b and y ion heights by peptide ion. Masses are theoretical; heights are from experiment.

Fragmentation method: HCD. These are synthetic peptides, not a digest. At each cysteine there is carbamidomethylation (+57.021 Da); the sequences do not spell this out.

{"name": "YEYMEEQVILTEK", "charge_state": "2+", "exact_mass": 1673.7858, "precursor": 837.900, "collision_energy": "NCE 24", "x": [147.113, 293.113, 377.203, 456.177, 490.287, 603.371, 691.847, 830.498, 959.541, 1072.429, 1088.583, 1219.624, 1382.687], "rel_int": [0.30, 1.00, 0.32, 0.38, 0.33, 0.31, 0.50, 0.36, 0.48, 0.23, 0.73, 0.59, 0.73], "ann": ["y_1", "b_2", "y_3", "b_3", "y_4", "y_5", "y_11^2", "y_7", "y_8", "b_8", "y_9", "y_10", "y_11"]}

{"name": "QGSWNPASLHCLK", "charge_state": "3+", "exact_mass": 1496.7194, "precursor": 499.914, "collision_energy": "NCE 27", "x": [147.113, 186.087, 260.197, 273.119, 279.147, 335.689, 379.205, 414.723, 420.228, 463.250, 520.271, 557.286, 573.242, 613.311, 656.827, 670.370, 676.314, 685.338, 757.403, 828.440, 925.492, 1039.535], "rel_int": [0.07, 0.03, 0.02, 0.02, 0.03, 0.02, 0.06, 0.04, 0.10, 1.00, 0.32, 0.19, 0.17, 0.05, 0.04, 0.09, 0.02, 0.06, 0.51, 0.10, 0.14, 0.02], "ann": ["y_1", "b_2", "y_2", "b_3", "y_4^2", "y_5^2", "y_6^2", "y_7^2", "y_3", "y_8^2", "y_9^2", "y_4", "b_5", "y_10^2", "y_11^2", "y_5", "b_12^2", "y_12^2", "y_6", "y_7", "y_8", "y_9"]}

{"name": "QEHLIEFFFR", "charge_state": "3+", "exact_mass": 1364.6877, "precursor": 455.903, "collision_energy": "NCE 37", "x": [175.119, 235.132, 254.629, 322.187, 395.167, 469.256, 508.251, 616.324, 621.336, 745.367, 750.378, 858.451, 971.535], "rel_int": [0.68, 0.03, 0.03, 0.78, 0.62, 1.00, 0.28, 0.75, 0.05, 0.45, 0.03, 0.14, 0.08], "ann": ["y_1", "y_3^2", "b_4^2", "y_2", "b_3", "y_3", "b_4", "y_4", "b_5", "y_5", "b_6", "y_6", "y_7"]}

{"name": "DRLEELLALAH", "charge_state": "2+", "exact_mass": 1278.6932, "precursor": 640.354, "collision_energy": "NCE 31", "x": [156.077, 227.114, 340.198, 411.235, 435.240, 470.759, 514.262, 524.319, 582.840, 643.305, 756.389, 869.473, 940.510, 1008.572, 1053.594, 1124.631], "rel_int": [1.00, 0.42, 0.10, 0.08, 0.07, 0.09, 0.02, 0.03, 0.15, 0.03, 0.09, 0.12, 0.36, 0.03, 0.31, 0.67], "ann": ["y_1", "y_2", "y_3", "y_4", "b_7^2", "b_8^2", "b_4", "y_5", "y_10^2", "b_5", "b_6", "b_7", "b_8", "y_9", "b_9", "b_10"]}

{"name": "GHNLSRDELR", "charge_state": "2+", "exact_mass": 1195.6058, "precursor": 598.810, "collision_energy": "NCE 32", "x": [175.119, 195.088, 288.203, 309.131, 417.246, 422.215, 444.749, 455.212, 501.770, 511.754, 532.273, 570.299, 665.348, 780.375, 909.417, 1002.533, 1022.501], "rel_int": [0.44, 0.47, 1.00, 0.17, 0.36, 0.05, 0.02, 0.04, 0.06, 0.03, 0.08, 0.04, 0.05, 0.40, 0.76, 0.04, 0.20], "ann": ["y_1", "b_2", "y_2", "b_3", "y_3", "b_4", "y_7^2", "b_8^2", "y_8^2", "b_9^2", "y_4", "y_9^2", "b_6", "b_7", "b_8", "y_8", "b_9"]}

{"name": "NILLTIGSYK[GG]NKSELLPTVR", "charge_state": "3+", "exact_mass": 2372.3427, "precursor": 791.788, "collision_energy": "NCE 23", "x": [175.119, 228.134, 341.218, 454.302, 472.288, 555.350, 578.838, 585.372, 668.434, 698.456, 699.907, 730.417, 773.933, 781.438, 824.954, 827.499, 838.454, 853.465, 894.996, 910.007, 914.531, 951.538, 960.531, 1017.073, 1073.615], "rel_int": [0.02, 0.36, 0.40, 0.17, 0.26, 0.14, 0.04, 0.07, 0.06, 0.09, 0.06, 0.06, 0.06, 0.11, 0.20, 0.06, 0.05, 0.99, 0.05, 0.42, 0.11, 0.15, 1.00, 0.70, 0.67], "ann": ["y_1", "b_2", "b_3", "b_4", "y_4", "b_5", "y_10^2", "y_5", "b_6", "y_6", "y_11^2", "b_12^2", "b_13^2", "y_12^2", "y_13^2", "y_7", "b_14^2", "y_14^2", "b_15^2", "y_15^2", "y_8", "b_16^2", "y_16^2", "y_17^2", "y_18^2"]}

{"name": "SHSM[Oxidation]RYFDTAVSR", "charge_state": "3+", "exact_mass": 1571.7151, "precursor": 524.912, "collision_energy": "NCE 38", "x": [175.119, 225.098, 262.151, 308.137, 312.130, 361.219, 389.669, 432.257, 533.304, 557.786, 631.303, 648.331, 674.819, 795.400, 958.463], "rel_int": [0.22, 1.00, 0.08, 0.03, 0.08, 0.13, 0.03, 0.20, 0.55, 0.08, 0.08, 0.30, 0.28, 0.15, 0.13], "ann": ["y_1", "b_2", "y_2", "b_5^2", "b_3", "y_3", "b_6^2", "y_4", "y_5", "y_9^2", "y_10^2", "y_6", "y_11^2", "y_7", "y_8"]}

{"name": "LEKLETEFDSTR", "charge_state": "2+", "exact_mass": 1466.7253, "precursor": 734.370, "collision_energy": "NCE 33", "x": [175.119, 243.134, 276.167, 363.199, 371.229, 478.226, 484.313, 613.307, 625.294, 677.828, 714.403, 754.337, 855.384, 984.427, 1097.511, 1105.541, 1225.606, 1354.649], "rel_int": [0.10, 0.21, 0.02, 0.39, 0.19, 0.08, 0.34, 0.59, 0.24, 0.09, 0.02, 0.19, 0.62, 1.00, 0.90, 0.01, 0.18, 0.02], "ann": ["y_1", "b_2", "y_2", "y_3", "b_3", "y_4", "b_4", "y_10^2", "y_5", "y_11^2", "b_6", "y_6", "y_7", "y_8", "y_9", "b_9", "y_10", "y_11"]}

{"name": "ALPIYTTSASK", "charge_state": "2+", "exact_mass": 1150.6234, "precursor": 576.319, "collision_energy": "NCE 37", "x": [147.113, 185.128, 234.145, 282.181, 305.182, 392.214, 484.258, 493.262, 594.309, 757.373, 870.457, 967.509], "rel_int": [0.12, 0.10, 0.14, 0.03, 0.08, 0.14, 0.11, 0.17, 0.28, 1.00, 0.27, 0.15], "ann": ["y_1", "b_2", "y_2", "b_3", "y_3", "y_4", "y_9^2", "y_5", "y_6", "y_7", "y_8", "y_9"]}

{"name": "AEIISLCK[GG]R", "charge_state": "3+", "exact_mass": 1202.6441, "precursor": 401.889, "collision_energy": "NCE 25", "x": [175.119, 201.087, 289.147, 314.171, 345.689, 389.205, 417.257, 427.255, 445.747, 502.289, 514.287, 566.811, 577.287, 690.372, 777.404, 787.402, 890.488], "rel_int": [0.09, 0.51, 0.04, 0.11, 0.09, 0.23, 0.12, 0.02, 0.29, 0.11, 0.03, 0.02, 0.44, 0.21, 1.00, 0.01, 0.11], "ann": ["y_1", "b_2", "y_3^2", "b_3", "y_4^2", "y_5^2", "y_2", "b_4", "y_6^2", "y_7^2", "b_5", "y_8^2", "y_3", "y_4", "y_5", "b_7", "y_6"]}

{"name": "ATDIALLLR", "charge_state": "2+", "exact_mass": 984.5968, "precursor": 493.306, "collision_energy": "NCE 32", "x": [173.092, 175.119, 288.119, 288.203, 401.203, 401.287, 514.371, 585.408, 698.492, 813.519, 914.567], "rel_int": [0.14, 0.19, 0.28, 0.09, 0.05, 0.17, 0.39, 1.00, 0.38, 0.80, 0.07], "ann": ["b_2", "y_1", "b_3", "y_2", "b_4", "y_3", "y_4", "y_5", "y_6", "y_7", "y_8"]}

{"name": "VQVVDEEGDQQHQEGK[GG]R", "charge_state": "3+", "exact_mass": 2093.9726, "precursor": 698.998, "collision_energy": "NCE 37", "x": [175.119, 228.134, 327.203, 417.257, 434.723, 474.278, 562.781, 603.321, 620.295, 648.806, 713.327, 731.379, 777.848, 835.362, 868.438, 884.896, 996.497, 1124.556, 1296.604], "rel_int": [0.37, 1.00, 0.16, 0.04, 0.07, 0.29, 0.13, 0.26, 0.06, 0.21, 0.12, 0.31, 0.17, 0.24, 0.51, 0.15, 0.19, 0.12, 0.12], "ann": ["y_1", "b_2", "b_3", "y_2", "y_6^2", "y_3", "y_8^2", "y_4", "y_9^2", "y_10^2", "y_11^2", "y_5", "y_12^2", "y_13^2", "y_6", "y_14^2", "y_7", "y_8", "y_10"]}

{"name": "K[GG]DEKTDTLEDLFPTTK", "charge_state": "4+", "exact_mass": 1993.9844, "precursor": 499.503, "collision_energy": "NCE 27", "x": [147.113, 223.634, 248.160, 297.168, 349.208, 416.196, 446.261, 466.720, 523.262, 587.783, 593.329, 615.310, 645.296, 701.838, 706.413, 716.357, 775.373, 821.440, 831.384, 932.432, 950.483, 1045.516, 1174.559, 1289.586], "rel_int": [0.04, 0.23, 0.11, 0.06, 0.08, 0.01, 1.00, 0.07, 0.07, 0.08, 0.21, 0.03, 0.66, 0.21, 0.02, 0.02, 0.01, 0.03, 0.04, 0.05, 0.01, 0.03, 0.01, 0.06], "ann": ["y_1", "y_4^2", "y_2", "y_5^2", "y_3", "b_6^2", "y_4", "b_7^2", "b_8^2", "b_9^2", "y_5", "b_4", "b_10^2", "b_11^2", "y_6", "b_5", "b_12^2", "y_7", "b_6", "b_7", "y_8", "b_8", "b_9", "b_10"]}

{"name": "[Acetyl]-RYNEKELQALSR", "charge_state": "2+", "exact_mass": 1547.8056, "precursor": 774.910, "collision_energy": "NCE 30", "x": [175.119, 199.119, 262.151, 362.182, 375.235, 446.272, 476.225, 488.248, 552.278, 574.331, 587.796, 594.323, 605.268, 644.338, 675.854, 687.415, 687.854, 733.363, 816.457, 862.405, 944.552, 975.489, 1073.595, 1103.548, 1174.585, 1187.638, 1287.669, 1350.701, 1374.701], "rel_int": [1.00, 0.73, 0.23, 0.06, 0.12, 0.29, 0.17, 0.09, 0.06, 0.26, 0.18, 0.11, 0.66, 0.14, 0.28, 0.92, 0.12, 0.25, 0.63, 0.40, 0.86, 0.19, 0.30, 0.21, 0.10, 0.31, 0.10, 0.45, 0.18], "ann": ["y_1", "b_1", "y_2", "b_2", "y_3", "y_4", "b_3", "b_7^2", "b_8^2", "y_5", "b_9^2", "y_10^2", "b_4", "b_10^2", "y_11^2", "y_6", "b_11^2", "b_5", "y_7", "b_6", "y_8", "b_7", "y_9", "b_8", "b_9", "y_10", "b_10", "y_11", "b_11"]}